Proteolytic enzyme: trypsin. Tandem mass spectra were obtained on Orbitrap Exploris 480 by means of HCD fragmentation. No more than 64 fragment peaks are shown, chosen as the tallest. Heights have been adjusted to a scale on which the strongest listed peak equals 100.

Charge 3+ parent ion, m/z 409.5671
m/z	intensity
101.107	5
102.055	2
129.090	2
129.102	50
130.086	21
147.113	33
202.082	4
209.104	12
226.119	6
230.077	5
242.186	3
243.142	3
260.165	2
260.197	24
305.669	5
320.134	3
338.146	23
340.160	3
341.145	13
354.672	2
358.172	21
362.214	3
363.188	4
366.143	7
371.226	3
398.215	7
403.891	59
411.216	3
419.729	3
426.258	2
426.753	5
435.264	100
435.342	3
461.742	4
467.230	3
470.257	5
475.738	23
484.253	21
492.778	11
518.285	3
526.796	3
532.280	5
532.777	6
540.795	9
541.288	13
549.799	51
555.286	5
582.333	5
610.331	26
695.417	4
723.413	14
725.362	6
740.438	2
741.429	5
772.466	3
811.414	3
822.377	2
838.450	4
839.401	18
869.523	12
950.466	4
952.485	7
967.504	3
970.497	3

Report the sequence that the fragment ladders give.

The precursor appears at m/z 409.5671 with charge 3+; its neutral mass is 1225.679 Da.

Series: y; read from: C-terminus; start: water plus a proton (19.018):
y1 147.113: +128.095 = K
y2 260.197: +113.084 = L/I
y 772.466: +512.269 = a gap (residues unknown)
y 869.523: +97.057 = P
From: last y ion; to: whole peptide (MH+); difference: 357.16 = a gap (residues unknown)

From the N-terminus, the b series, with one proton (1.007) as its origin:
b2 243.142: +242.135 = a gap that could be E + L/I, or K + N
b3 358.172: +115.030 = D
b 725.362: +367.190 = a gap (residues unknown)
b 838.450: +113.088 = L/I
b 967.504: +129.054 = E
End of the b ladder to MH+ - H2O: 241.17 = a gap that could be K + L/I

From b 725.362, y 772.466 and the neutral mass: 270.13 = a gap that could be N + R

The steps fix (242.135 Da)DP(270.13 Da)LELK, where a mass stands for residues that they leave open. Mass does not tell L from I, so L stands for either.

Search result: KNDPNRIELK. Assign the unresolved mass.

KN weighs 242.138, for the gap of 242.135.
NR weighs 270.144, for the gap of 270.13.
Peptide mass: 1225.678 Da (calculated).

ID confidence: near certain, 99%
Fragment assignments: 147.113 -> y1; 260.197 -> y2; 772.466 -> y6; 869.523 -> y7; 435.264 -> y7^2+; 492.778 -> y8^2+; 549.799 -> y9^2+; 243.142 -> b2; 358.172 -> b3; 725.362 -> b6; 363.188 -> b6^2+; 838.450 -> b7; 419.729 -> b7^2+; 967.504 -> b8; 484.253 -> b8^2+; 540.795 -> b9^2+; 129.102 -> y1-H2O; 130.086 -> y1-NH3; 242.186 -> y2-H2O; 371.226 -> y3-H2O; 426.258 -> y7-H2O^2+; 426.753 -> y7-NH3^2+; 541.288 -> y9-NH3^2+; 226.119 -> b2-NH3; 340.160 -> b3-H2O; 341.145 -> b3-NH3; 354.672 -> b6-NH3^2+; 411.216 -> b7-NH3^2+; 950.466 -> b8-NH3; 475.738 -> b8-NH3^2+; 532.280 -> b9-NH3^2+; 101.107 -> a1; 403.891 -> p-NH3^3+; 202.082 -> int(ND-CO); 230.077 -> int(ND); 610.331 -> int(PNRIE); 723.413 -> int(PNRIEL); 102.055 -> Imm-E; 532.777 -> b9-NH3^2+ M+1